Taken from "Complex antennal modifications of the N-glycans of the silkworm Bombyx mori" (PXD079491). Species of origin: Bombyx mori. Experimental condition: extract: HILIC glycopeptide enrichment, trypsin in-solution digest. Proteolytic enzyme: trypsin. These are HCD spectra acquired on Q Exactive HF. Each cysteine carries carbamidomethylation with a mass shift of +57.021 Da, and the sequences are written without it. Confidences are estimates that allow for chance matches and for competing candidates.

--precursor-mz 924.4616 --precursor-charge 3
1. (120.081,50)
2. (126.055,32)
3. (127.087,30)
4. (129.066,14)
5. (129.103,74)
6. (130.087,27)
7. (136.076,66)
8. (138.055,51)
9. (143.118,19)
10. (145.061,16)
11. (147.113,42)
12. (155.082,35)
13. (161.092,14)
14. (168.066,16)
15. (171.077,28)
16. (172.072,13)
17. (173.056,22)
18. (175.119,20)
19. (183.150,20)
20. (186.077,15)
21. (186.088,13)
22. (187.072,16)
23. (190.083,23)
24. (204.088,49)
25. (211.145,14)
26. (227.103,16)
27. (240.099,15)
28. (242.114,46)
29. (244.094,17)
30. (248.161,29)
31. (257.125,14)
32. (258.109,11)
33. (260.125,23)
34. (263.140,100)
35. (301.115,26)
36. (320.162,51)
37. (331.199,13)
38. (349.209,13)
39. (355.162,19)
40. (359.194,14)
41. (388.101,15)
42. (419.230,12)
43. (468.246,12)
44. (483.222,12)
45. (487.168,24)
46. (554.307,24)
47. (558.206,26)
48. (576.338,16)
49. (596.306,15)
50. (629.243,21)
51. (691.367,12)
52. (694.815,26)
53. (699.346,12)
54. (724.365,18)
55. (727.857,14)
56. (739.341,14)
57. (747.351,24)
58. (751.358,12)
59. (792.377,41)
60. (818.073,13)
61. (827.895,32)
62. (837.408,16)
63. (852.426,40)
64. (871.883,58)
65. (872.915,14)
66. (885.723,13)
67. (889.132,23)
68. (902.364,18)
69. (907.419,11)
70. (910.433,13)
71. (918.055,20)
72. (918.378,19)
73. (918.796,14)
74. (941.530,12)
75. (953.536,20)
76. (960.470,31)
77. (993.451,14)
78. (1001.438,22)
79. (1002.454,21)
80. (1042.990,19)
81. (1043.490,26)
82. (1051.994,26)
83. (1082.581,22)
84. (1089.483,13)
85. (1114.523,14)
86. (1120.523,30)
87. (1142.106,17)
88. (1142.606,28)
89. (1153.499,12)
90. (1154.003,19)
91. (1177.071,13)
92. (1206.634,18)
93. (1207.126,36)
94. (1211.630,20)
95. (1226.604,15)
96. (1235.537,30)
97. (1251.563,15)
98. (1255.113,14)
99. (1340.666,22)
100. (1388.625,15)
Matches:
  LPEQQQQPGSQGQEHETTVHIVGPF (0.90)
Elemental formula: C120H183N35O41; Precursor mass error: +11.5 ppm; Cleavages seen: 11 of 24; Cleavage: one end was not made by the enzyme; Order taken from the database: L1-P2, E3-Q4, P8-T18, P24-F25
Annotated peaks: [(263.140, "y2"), (320.162, "y3"), (120.081, "imm F"), (242.114, "internal PGS"), (852.426, "b7"), (960.470, "y18 2+"), (1120.523, "b20 2+"), (1043.490, "b19-NH3 2+"), (1051.994, "b19 2+"), (1002.454, "b18 2+"), (183.150, "a2"), (355.162, "internal PEQ"), (1042.990, "b19-H2O 2+"), (724.365, "b6"), (1226.604, "b22 2+"), (596.306, "b5"), (211.145, "b2"), (993.451, "b18-H2O 2+"), (1255.113, "b23 2+"), (739.341, "internal PEQQQQ"), (1177.071, "b21 2+"), (468.246, "b4"), (419.230, "y4"), (483.222, "internal PEQQ")]